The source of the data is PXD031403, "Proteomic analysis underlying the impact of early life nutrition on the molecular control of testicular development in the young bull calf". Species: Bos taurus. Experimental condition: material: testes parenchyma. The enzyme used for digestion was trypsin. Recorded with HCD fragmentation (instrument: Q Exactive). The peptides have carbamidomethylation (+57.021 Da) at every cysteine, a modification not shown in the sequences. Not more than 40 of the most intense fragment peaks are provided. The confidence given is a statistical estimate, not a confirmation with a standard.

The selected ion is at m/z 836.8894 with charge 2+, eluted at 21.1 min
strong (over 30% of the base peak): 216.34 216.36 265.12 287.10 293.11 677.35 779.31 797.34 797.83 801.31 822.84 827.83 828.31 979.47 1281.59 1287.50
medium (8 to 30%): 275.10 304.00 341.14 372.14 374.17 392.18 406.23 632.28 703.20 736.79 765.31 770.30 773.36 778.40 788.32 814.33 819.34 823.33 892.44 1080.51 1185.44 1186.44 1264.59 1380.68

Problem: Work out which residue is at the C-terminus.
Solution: Lysine [K].

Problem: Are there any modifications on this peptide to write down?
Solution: Nope.

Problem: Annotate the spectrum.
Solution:
406.23 → y4+
677.35 → y7+ +PSS
778.40 → y8+ +T
892.44 → y9+ +N
979.47 → y10+ +S
1080.51 → y11+ +T
1281.59 → y13+ +SN
1380.68 → y14+ +V
293.11 → b2+ +EY
392.18 → b3+ +V
275.10 → b2-H2O+
374.17 → b3-H2O+
265.12 → a2+

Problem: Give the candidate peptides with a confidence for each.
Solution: EYVSNTSNTPSSSATK
Est. probability: 0.99